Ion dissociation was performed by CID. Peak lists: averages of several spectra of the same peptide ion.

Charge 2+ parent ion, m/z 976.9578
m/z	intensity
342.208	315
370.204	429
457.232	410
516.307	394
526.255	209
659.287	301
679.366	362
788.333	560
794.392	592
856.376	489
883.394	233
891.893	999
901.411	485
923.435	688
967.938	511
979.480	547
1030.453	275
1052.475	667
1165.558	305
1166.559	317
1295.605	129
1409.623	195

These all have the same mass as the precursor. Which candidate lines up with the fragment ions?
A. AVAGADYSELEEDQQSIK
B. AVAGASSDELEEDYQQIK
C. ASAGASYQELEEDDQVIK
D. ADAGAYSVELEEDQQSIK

The answer is AVAGASSDELEEDYQQIK, option B.

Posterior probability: 0.99
What each peak is: y16++ (891.893), y7+ (923.435), y8+ (1052.475), y6+ (794.392), b9+ (788.333), p-H2O++ (967.938), y15++ (856.376), b10+ (901.411), b5+ (370.204), b6+ (457.232), y4+ (516.307), y5+ (679.366), y9+ iso1 (1166.559), a5+ (342.208), y9+ (1165.558), b8+ (659.287), b11+ (1030.453), b10-H2O+ (883.394), b7-H2O+ (526.255), y11+ (1409.623)